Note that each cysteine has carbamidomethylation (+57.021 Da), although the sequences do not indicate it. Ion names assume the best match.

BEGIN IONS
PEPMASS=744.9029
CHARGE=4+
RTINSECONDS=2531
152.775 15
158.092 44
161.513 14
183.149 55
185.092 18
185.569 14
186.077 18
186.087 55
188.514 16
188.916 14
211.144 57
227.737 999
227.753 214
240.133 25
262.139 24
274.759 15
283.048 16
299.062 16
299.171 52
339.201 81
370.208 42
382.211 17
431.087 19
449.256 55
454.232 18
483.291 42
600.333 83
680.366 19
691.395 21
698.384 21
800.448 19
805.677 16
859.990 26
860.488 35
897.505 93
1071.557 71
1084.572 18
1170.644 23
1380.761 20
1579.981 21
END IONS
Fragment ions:
ion	m/z
a2	158.092
b2	186.087
internal PAA	240.133
y2	262.139
b3	299.171
internal PLQ	339.201
b4	370.208
y9++	449.256
internal PAAVD	454.232
b5	483.291
y6	600.333
b7-H2O	680.366
b7	698.384
y8	800.448
y17++	859.990
y17++ 13C	860.488
y9	897.505
y11	1071.557
y12	1170.644
y14	1380.761
Sequences that fit:
1. NAIAITNISSSDAPLQPLVSSPSLPAAVDK (confidence 90%)
Modified residues: none
Elemental formula: C130H218N34O45
Monoisotopic mass: 2975.5815 Da
Intensity explained: 35%
Bonds covered: 13 of 29
Residues whose order the peaks leave open: N1-A2, T6-N7, I8-A13, P14-Q16, P17-L18, S23-L24, P25-V28, D29-K30

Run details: Proteins were cut into peptides with trypsin. MS/MS fragmentation: HCD.